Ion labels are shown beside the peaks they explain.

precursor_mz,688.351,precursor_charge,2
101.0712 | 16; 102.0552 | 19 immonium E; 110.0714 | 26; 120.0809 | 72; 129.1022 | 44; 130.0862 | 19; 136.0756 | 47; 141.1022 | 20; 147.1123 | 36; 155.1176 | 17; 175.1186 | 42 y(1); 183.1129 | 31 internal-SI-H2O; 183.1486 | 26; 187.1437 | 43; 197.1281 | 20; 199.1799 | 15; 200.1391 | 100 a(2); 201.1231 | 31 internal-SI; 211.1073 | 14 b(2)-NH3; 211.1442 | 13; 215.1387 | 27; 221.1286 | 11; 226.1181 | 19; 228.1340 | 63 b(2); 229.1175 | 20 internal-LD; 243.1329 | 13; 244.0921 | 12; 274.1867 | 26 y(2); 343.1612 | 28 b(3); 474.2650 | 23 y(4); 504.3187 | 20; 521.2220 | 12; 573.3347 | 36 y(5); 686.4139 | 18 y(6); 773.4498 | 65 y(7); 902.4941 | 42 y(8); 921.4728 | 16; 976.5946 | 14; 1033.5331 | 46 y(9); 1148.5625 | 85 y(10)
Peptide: NLDMESIVAEVR [99%]
Mods: none
Matched intensity: 55%
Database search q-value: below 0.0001
Source protein: Uncharacterized protein LOC100009654 (wu:fb58f07, A2RV44)
Neutral mass: 1374.687 Da

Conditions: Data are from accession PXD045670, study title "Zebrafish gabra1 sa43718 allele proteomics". The sample was prepared from Danio rerio. Proteomics of whole brain homogenates from zebrafish larvae carrying the gabra1 sa43718 nonsense allele compared with wildtype siblings. Pools of nine brains per genotype with two biological replicates were analysed to find proteins with abnormal expression after loss of gabra1 function. Sample conditions: material: whole brain homogenate. The protein sample was treated with trypsin for digestion. The instrument in this experiment was Q Exactive.